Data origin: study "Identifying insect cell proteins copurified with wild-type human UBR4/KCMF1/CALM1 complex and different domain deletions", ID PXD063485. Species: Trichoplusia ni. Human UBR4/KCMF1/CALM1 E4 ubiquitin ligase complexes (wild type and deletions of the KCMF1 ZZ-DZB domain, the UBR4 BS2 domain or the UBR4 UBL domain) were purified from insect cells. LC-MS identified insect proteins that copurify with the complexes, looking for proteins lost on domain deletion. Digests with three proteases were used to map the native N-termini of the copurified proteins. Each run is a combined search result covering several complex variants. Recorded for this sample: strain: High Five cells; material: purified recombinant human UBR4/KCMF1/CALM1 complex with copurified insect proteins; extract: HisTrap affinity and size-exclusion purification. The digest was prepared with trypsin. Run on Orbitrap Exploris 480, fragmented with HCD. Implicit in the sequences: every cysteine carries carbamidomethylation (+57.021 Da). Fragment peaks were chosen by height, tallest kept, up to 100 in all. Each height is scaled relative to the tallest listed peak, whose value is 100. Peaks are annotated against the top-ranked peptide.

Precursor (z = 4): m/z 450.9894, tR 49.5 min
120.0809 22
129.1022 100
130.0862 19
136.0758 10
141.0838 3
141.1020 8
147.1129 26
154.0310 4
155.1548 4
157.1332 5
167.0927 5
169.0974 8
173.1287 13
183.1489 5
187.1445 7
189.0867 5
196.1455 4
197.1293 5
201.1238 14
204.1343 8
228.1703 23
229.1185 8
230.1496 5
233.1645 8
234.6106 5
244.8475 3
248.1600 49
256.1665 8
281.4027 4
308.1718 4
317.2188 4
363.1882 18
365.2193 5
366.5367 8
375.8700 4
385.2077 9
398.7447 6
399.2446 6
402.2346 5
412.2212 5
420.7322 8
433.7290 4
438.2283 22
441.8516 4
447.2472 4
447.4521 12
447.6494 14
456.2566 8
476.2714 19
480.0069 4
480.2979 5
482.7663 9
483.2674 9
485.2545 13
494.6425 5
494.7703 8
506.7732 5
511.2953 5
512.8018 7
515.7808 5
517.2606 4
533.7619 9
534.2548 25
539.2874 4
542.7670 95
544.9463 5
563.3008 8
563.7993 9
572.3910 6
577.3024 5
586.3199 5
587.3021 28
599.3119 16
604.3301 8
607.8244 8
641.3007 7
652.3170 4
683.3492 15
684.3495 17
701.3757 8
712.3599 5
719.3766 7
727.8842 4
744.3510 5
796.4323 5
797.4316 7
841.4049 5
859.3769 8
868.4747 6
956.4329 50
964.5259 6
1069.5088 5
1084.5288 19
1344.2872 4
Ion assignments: 147.11 = y1 +K, 248.16 = y2 +T, 363.19 = y3 +D, 476.27 = y4 +I, 604.33 = y5 +Q, 420.73 = b7²⁺, 485.25 = b8²⁺ +E, 1084.53 = b9 +D, 542.77 = b9²⁺, 599.31 = b10²⁺ +I, 129.10 = y1-H2O, 130.09 = y1-NH3, 230.15 = y2-H2O, 586.32 = y5-H2O, 587.30 = y5-NH3, 412.22 = b7-NH3²⁺, 533.76 = b9-H2O²⁺, 534.25 = b9-NH3²⁺, 712.36 = int. PDRLTE
Call: KPDRLTEEDIQIDTK - 0.99
Chemical formula: C76H129N21O29 | Calculated monoisotopic mass: 1799.9265 Da | Mass error: +1.1 ppm | Backbone bonds with an ion: 8 of 14 | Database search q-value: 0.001 | Species: Trichoplusia ni | Observed mass: 1799.928 Da | Stretches of unproven order: K1-E7